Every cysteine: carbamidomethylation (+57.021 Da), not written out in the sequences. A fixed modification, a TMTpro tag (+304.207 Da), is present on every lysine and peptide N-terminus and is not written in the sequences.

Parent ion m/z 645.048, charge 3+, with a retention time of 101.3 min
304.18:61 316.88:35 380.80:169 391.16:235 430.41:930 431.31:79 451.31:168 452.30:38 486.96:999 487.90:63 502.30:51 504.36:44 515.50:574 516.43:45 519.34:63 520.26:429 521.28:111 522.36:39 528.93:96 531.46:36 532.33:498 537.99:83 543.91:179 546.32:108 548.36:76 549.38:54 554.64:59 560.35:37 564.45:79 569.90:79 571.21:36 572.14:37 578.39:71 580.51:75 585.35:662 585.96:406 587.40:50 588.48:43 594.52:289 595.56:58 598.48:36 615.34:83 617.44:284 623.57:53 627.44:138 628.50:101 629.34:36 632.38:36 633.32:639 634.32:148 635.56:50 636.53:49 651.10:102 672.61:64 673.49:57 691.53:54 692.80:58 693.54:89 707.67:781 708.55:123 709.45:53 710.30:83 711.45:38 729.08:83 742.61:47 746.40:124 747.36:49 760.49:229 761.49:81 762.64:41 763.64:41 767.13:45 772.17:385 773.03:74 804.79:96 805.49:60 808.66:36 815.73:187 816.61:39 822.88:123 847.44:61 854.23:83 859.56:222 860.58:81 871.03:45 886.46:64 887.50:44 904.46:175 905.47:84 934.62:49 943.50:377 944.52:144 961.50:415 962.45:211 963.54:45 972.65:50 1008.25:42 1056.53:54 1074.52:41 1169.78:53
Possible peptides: {"TLLQVLGGTILESER": "near certain"}
Elemental formula: C79[13C]7H150N20[15N]2O27
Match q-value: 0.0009
Measured neutral mass: 1932.122 Da
Order not shown by the fragments: T1-L2, E14-R15
Peak assignments: 486.96 is b6(2+) | 430.41 is b5(2+) | 707.67 is b11(2+) | 585.35 is b9-H2O(2+) | 633.32 is y5 | 515.50 is b7(2+) | 520.26 is y4 | 961.50 is y9 | 772.17 is b12(2+) | 594.52 is b9(2+) | 391.16 is y3 | 760.49 is b4 | 859.56 is b5 | 962.45 is y9 isotope | 815.73 is b13(2+) | 543.91 is b8(2+) | 904.46 is y8 | 380.80 is b4(2+) | 634.32 is y5 isotope | 746.40 is y6 | 521.28 is y4 isotope | 651.10 is b10(2+) | 528.93 is y10-H2O(2+) | 905.47 is y8 isotope | 615.34 is y5-H2O | 537.99 is y10(2+) | 761.49 is b4 isotope | 860.58 is b5 isotope | 519.34 is b2 | 304.18 is y2 | 847.44 is y7 | 587.40 is y11(2+) | 972.65 is b6 | 747.36 is y6 isotope | 1074.52 is y10 | 632.38 is b3

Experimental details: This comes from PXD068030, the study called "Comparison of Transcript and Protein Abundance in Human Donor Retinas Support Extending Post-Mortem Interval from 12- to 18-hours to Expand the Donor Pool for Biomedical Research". The sample originates from Homo sapiens. Sample conditions: material: retina (macular punch inferior to fovea); mixed in multiplex: post-mortem interval 12 h and 18 h, 7 donors; fraction: high pH fraction 33% acetonitrile. Digest: trypsin. Instrument and fragmentation method: Orbitrap Eclipse, CID. Fragments were measured at unit resolution, so match them within 0.5 m/z.